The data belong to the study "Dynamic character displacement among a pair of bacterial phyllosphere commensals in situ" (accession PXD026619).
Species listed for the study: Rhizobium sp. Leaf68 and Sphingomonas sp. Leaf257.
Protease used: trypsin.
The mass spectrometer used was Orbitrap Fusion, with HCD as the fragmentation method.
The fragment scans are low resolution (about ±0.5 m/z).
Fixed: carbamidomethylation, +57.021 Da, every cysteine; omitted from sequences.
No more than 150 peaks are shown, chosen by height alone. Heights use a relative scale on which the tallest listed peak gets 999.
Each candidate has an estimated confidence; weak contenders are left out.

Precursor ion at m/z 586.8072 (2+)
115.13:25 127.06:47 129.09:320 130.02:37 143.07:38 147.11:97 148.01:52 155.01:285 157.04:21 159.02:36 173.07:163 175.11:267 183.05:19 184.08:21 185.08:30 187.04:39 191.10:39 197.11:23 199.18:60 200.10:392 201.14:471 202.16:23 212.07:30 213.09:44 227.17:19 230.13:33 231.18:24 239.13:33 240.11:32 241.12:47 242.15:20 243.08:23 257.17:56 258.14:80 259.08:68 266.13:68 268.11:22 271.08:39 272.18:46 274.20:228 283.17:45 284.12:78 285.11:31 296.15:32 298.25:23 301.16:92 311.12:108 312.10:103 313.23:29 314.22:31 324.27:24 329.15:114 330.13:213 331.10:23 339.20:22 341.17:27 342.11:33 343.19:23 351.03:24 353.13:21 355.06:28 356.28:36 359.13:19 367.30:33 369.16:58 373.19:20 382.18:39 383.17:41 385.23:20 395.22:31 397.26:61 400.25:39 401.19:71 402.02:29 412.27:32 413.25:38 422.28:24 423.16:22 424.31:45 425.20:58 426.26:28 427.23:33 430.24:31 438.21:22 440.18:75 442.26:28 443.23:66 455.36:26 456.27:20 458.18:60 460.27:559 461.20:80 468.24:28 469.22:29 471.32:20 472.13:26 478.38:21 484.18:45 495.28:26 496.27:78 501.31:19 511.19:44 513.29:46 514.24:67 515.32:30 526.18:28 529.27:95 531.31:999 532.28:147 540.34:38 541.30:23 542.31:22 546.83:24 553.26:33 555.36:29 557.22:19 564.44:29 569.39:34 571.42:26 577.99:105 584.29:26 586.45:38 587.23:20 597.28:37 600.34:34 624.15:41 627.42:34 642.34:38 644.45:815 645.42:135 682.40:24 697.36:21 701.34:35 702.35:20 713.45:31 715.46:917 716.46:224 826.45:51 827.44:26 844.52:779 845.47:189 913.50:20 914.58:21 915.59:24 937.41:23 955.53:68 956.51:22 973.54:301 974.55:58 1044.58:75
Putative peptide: GAAEEALAWVR, secure, 99%
Chemical formula: C52H81N15O16
Calculated mass: 1171.5986 Da
Share of listed intensity explained: 60%
Cleavages seen: 9 of 10
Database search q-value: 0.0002
Residues the ladder does not order: G1-A2
Fragment matches:
ion	m/z
b2	129.09
imm W	159.02
y1	175.11
b3	200.10
y2	274.20
a4	301.16
b4-H2O	311.12
b4	329.15
b5-H2O	440.18
y3-H2O	442.26
y3-NH3	443.23
b5	458.18
y3	460.27
y3 M+1	461.20
b6-H2O	511.19
b6	529.27
y4	531.31
y4 M+1	532.28
precursor-H2O++	577.99
y5-NH3	627.42
b7	642.34
y5	644.45
y5 M+1	645.42
b8	713.45
y6	715.46
y6 M+1	716.46
y7-H2O	826.45
y7	844.52
y7 M+1	845.47
y8-H2O	955.53
y8	973.54
y8 M+1	974.55
y9	1044.58